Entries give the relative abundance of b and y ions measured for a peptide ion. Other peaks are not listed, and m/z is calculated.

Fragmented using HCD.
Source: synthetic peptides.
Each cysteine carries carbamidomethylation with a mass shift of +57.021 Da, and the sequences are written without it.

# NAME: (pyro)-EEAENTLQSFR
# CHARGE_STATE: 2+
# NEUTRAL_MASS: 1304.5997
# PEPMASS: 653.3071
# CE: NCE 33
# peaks
175.12|32% y1
241.08|19% b2
312.12|38% b3
322.19|24% y2
409.22|92% y3
441.16|10% b4
537.28|100% y4
555.20|3% b5
650.36|69% y5
656.25|25% b6
751.41|51% y6
865.45|65% y7
994.50|9% y8
1065.53|2% y9

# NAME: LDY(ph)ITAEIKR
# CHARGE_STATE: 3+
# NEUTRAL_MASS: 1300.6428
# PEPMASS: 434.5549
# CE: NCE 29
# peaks
175.12|31% y1
208.65|16% y3^2
229.12|12% b2
273.17|10% y4^2
303.21|28% y2
308.69|9% y5^2
359.22|16% y6^2
415.76|11% y7^2
416.30|42% y3
472.15|51% b3
537.27|29% y8^2
545.34|53% y4
585.23|10% b4
594.79|92% y9^2
616.38|59% y5
686.28|2% b5
717.43|100% y6
757.32|2% b6
830.51|32% y7
886.36|2% b7

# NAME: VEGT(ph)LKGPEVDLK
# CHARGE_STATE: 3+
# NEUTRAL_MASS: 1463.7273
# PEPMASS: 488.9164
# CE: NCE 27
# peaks
147.11|37% y1
229.12|68% b2
260.20|100% y2
375.22|12% y3
443.26|9% y8^2
499.80|11% y9^2
603.28|7% b11^2
618.82|56% y11^2
683.34|71% y12^2
700.39|12% y6
757.41|50% y7
885.50|11% y8
991.45|7% b9

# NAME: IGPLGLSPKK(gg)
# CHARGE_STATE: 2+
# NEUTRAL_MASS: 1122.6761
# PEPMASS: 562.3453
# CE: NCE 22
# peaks
171.11|1% b2
261.16|9% y1
268.17|8% b3
381.25|16% b4
389.25|1% y2
438.27|11% b5
477.29|100% y8^2
486.30|15% y3
505.80|36% y9^2
551.36|19% b6
573.34|35% y4
638.39|7% b7
686.42|17% y5
743.44|47% y6
856.53|6% y7
863.53|5% b9
953.58|3% y8
1010.60|5% y9